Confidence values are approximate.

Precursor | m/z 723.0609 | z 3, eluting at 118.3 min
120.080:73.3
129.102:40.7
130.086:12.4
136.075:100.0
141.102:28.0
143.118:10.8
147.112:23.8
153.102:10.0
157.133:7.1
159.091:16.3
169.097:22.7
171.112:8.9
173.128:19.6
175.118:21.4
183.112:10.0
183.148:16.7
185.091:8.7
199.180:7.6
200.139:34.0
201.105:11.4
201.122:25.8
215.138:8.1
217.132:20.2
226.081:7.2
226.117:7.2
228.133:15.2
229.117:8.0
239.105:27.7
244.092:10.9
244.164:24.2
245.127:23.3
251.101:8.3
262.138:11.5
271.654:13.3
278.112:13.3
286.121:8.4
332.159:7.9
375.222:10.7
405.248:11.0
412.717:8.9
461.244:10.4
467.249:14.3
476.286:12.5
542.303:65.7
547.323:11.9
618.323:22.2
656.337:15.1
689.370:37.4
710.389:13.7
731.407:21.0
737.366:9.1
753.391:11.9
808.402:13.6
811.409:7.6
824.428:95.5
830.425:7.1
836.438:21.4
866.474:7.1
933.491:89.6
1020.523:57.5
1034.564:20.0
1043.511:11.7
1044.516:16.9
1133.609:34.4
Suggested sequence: APPPIAYNPLLSPFFPQAAR
Estimated probability: 99%
Lower-ranked matches: none
Modified residues: none
Elemental formula: C105H155N25O25
Error: -0.8 ppm
Intensity explained: 65%
Bond coverage: 12 of 19
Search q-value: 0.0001
Protein match: Synaptopodin 2-like protein (Synpo2l, Q8BWB1)
Location: 806-825
Taxon: Mus musculus
Precursor neutral mass: 2166.161 Da
Peaks accounted for: 175.118 y(1)+, 542.303 y(5)+, 271.654 y(5)++, 689.370 y(6)+, 836.438 y(7)+, 933.491 y(8)+, 467.249 y(8)++, 1020.523 y(9)+, 1133.609 y(10)+, 169.097 b(2)+, 476.286 b(5)+, 547.323 b(6)+, 710.389 b(7)+, 824.428 b(8)+, 1034.564 b(10)+, 141.102 a(2)+, 173.128 int LS-CO, 183.112 int LS-H2O, 185.091 int SP, 201.122 int LS, 217.132 int PF-CO, 226.117 int PQ, 245.127 int PF, 278.112 int YN, 332.159 int SPF, 405.248 int PPPI, 656.337 int PPIAYN, 120.080 imm. F, 136.075 imm. Y

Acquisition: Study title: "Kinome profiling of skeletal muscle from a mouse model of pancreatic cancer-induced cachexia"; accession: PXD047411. The sample material stems from Mus musculus. Sample details: strain: C57BL/6J; material: quadriceps muscle; extract: multiplexed kinase inhibitor bead enrichment. Protease: trypsin. The instrument was Q Exactive HF, and the fragmentation method was HCD.